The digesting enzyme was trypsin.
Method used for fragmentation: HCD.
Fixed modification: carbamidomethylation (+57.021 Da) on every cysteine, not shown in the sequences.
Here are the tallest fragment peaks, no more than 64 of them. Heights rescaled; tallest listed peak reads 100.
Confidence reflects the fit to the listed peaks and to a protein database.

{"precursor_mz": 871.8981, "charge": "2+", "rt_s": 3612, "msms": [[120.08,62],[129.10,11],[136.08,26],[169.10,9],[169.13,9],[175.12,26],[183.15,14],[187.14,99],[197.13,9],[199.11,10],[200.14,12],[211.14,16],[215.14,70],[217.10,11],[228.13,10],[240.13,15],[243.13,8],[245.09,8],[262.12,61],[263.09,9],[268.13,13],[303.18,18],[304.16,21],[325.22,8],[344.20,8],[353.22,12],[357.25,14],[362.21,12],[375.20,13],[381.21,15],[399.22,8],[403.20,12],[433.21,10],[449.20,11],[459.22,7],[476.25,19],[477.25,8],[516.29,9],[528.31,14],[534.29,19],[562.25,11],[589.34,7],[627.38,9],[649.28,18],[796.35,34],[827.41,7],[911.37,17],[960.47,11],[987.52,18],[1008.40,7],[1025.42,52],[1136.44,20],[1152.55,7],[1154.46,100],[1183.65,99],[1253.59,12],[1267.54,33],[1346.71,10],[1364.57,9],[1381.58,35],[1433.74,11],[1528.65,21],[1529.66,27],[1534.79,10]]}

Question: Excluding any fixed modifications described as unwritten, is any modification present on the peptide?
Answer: No, nothing to report.

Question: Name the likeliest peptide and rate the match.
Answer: TLFNIENDFSEEER, probability 0.99

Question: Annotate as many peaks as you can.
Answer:
120.08  imm F
175.12  y1+
187.14  a2+
197.13  b2-H2O+
200.14  internal NI-CO
215.14  b2+
228.13  internal NI
243.13  internal IE
262.12  internal FN
304.16  y2+
344.20  b3-H2O+
362.21  b3+
375.20  internal LFN
433.21  y3+
459.22  b4-NH3+
476.25  b4+
562.25  y4+
589.34  b5+
649.28  y5+
796.35  y6+
911.37  y7+
1025.42  y8+
1136.44  y9-H2O+
1154.46  y9+
1267.54  y10+
1364.57  y11-NH3+
1381.58  y11+
1528.65  y12+
1529.66  y12+ isotope

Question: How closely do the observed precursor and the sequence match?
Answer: Calculated m/z: 871.8970; error: +1.2 ppm.

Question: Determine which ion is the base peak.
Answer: m/z 1154.46 = y9+; the last 9 residues (ENDFSEEER), charge 1+.